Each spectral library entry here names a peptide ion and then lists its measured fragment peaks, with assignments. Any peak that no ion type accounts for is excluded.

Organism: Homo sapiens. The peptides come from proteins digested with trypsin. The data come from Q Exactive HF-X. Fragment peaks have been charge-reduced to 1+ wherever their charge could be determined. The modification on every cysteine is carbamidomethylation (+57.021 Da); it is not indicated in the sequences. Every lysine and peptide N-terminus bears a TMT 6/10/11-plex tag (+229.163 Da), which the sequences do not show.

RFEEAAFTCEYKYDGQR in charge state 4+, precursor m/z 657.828
230.171=100 cleaved tag,
360.200=73 y3,
2628.301=70 prec,
120.081=61 Imm-F,
175.119=52 y1,
933.502=41 b6,
136.076=34 Imm-Y,
791.427=32 b4,
862.465=27 b5,
763.433=23 a4,
905.508=22 a6,
1080.571=17 b7,
1052.578=16 a7,
634.390=14 a3,
1447.690=14 y9,
102.055=13 Imm-E,
1158.615=12 y7,
834.470=12 a5,
662.384=12 b3,
1470.692=11 b10,
638.291=10 y5,
133.043=10 Imm-C(cam),
1991.020=10 b12,
1181.625=9 b8,
158.093=9 y1-NH3,
1163.611=9 b8-H2O,
774.402=8 b4-NH3,
845.438=8 b5-NH3,
645.360=8 b3-NH3,
774.871=8 y10++,
1695.806=8 y11,
112.087=7 Imm-R-NH3,
916.479=7 b6-NH3,
262.086=7 internal TC,
1287.658=7 y8,
101.071=7 Imm-Q,
1341.650=6 b9
How sure: confident